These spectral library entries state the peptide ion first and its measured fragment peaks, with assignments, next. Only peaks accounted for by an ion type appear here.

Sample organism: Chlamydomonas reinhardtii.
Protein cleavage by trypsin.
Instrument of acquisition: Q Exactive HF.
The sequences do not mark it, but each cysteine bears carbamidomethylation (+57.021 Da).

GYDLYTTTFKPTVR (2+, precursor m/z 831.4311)
Masse 136.076, Int. 2 <imm(Y)>
Masse 175.119, Int. 2 <y1>
Masse 193.098, Int. 4 <a2>
Masse 221.093, Int. 4 <b2>
Masse 336.119, Int. 24 <b3>
Masse 421.210, Int. 2 <a4>
Masse 449.203, Int. 4 <b4>
Masse 472.288, Int. 11 <y4>
Masse 600.382, Int. 7 <y5>
Masse 607.332, Int. 4 <y10^2>
Masse 747.448, Int. 17 <y6>
Masse 848.501, Int. 24 <y7>
Masse 949.548, Int. 44 <y8>
Masse 1050.593, Int. 100 <y9>
Masse 1213.662, Int. 86 <y10>
Assignment confidence: 99%

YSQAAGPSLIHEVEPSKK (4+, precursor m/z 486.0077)
Masse 110.072, Int. 11 <imm(H)>
Masse 129.102, Int. 28 <y1-H2O>
Masse 136.076, Int. 33 <imm(Y)>
Masse 147.113, Int. 11 <y1>
Masse 379.157, Int. 11 <b3>
Masse 450.194, Int. 44 <b4>
Masse 459.294, Int. 59 <y4>
Masse 477.254, Int. 50 <y8^2>
Masse 570.322, Int. 12 <y5-H2O>
Masse 633.853, Int. 51 <y11^2>
Masse 682.372, Int. 15 <y12^2>
Masse 687.406, Int. 9 <y6>
Masse 710.892, Int. 10 <y13^2>
Masse 816.438, Int. 51 <y7>
Masse 953.500, Int. 100 <y8>
Assignment confidence: 99%

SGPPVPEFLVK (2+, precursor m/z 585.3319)
Masse 129.103, Int. 2 <y1-H2O>
Masse 130.087, Int. 2 <y1-NH3>
Masse 147.113, Int. 3 <y1>
Masse 169.134, Int. 2 <int PV-CO>
Masse 197.130, Int. 2 <int PV>
Masse 227.103, Int. 4 <int PE>
Masse 242.114, Int. 2 <b3>
Masse 246.181, Int. 2 <y2>
Masse 294.180, Int. 3 <int PPV>
Masse 339.165, Int. 3 <b4>
Masse 359.265, Int. 1 <y3>
Masse 374.171, Int. 15 <int PEF>
Masse 487.255, Int. 22 <int PEFL>
Masse 506.338, Int. 10 <y4>
Masse 513.307, Int. 19 <y9^2>
Masse 570.294, Int. 2 <int PVPEF>
Masse 667.345, Int. 15 <int PPVPEF>
Masse 683.376, Int. 8 <int PVPEFL>
Masse 732.429, Int. 100 <y6>
Masse 831.495, Int. 7 <y7>
Masse 928.548, Int. 69 <y8>
Assignment confidence: 99%